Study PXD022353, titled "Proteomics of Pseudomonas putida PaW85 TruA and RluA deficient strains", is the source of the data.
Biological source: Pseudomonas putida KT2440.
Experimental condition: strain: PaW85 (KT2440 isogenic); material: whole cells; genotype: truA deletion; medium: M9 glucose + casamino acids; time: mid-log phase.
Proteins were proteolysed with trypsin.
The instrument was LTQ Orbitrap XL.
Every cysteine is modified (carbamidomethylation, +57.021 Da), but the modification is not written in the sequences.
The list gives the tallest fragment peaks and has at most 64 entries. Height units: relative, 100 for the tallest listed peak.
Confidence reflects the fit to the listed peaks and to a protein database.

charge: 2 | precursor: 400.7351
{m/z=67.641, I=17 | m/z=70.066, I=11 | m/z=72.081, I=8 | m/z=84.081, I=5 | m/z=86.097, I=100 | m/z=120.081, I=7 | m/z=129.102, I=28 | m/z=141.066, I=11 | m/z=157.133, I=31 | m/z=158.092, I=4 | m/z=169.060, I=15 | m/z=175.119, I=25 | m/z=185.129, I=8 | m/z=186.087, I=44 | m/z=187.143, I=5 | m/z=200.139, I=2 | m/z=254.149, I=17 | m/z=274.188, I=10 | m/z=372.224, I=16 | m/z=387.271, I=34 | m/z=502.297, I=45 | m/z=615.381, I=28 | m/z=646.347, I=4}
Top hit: ANIDIVR - 99%
Mods: none
Error: +0.6 ppm
Cleavages seen: 5 of 6
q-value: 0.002
From protein: dTDP-glucose 4,6-dehydratase (rffG, Q88LZ1)
Position in protein: 256-262
Protein's organism: Pseudomonas putida
Neutral mass: 799.456 Da
Residues whose order the peaks leave open: A1-N2
Peak assignments: 72.08 = V immonium | 86.10 = L/I immonium | 158.09 = a(2) | 169.06 = b(2)-NH3 | 175.12 = y(1) | 186.09 = b(2) | 274.19 = y(2) | 387.27 = y(3) | 502.30 = y(4) | 615.38 = y(5)